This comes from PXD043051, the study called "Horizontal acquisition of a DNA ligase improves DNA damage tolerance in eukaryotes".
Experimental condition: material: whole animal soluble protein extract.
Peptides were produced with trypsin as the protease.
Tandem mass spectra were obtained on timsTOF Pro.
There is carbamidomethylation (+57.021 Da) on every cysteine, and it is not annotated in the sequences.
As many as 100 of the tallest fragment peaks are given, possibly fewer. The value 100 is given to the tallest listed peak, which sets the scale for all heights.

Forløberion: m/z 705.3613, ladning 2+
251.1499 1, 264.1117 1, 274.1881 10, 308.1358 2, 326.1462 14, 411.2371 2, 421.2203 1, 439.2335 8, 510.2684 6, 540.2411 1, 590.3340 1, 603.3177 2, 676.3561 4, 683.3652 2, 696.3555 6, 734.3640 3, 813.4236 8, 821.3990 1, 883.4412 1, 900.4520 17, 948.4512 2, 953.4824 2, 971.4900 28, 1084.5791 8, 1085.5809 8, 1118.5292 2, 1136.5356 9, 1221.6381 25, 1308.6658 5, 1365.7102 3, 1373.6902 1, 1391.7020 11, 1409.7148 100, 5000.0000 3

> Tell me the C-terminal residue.
Arginine, written R.

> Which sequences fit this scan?
STHIASHSLSDVR
Reliability: 99%

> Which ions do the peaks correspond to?
274.19 (y2), 676.36 (y6), 813.42 (y7), 900.45 (y8), 971.49 (y9), 1084.58 (y10), 1221.64 (y11), 326.15 (b3), 439.23 (b4), 510.27 (b5), 734.36 (b7), 821.40 (b8), 1136.54 (b11), 953.48 (y9-H2O), 308.14 (b3-H2O), 421.22 (b4-H2O), 1118.53 (b11-H2O), 411.24 (a4), 696.36 (parent-H2O^2+), 1409.71 (parent), 251.15 (int(HI)), 1085.58 (y10 13C)

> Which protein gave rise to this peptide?
COMM domain-containing protein (EDS130_LOCUS23577, A0A814U287, Adineta ricciae), residues 130 to 142 (shared; other genes: 2).

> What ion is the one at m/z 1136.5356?
The signal at m/z 1136.5356 corresponds to b11, namely the first 11 residues (STHIASHSLSD), charge 1+.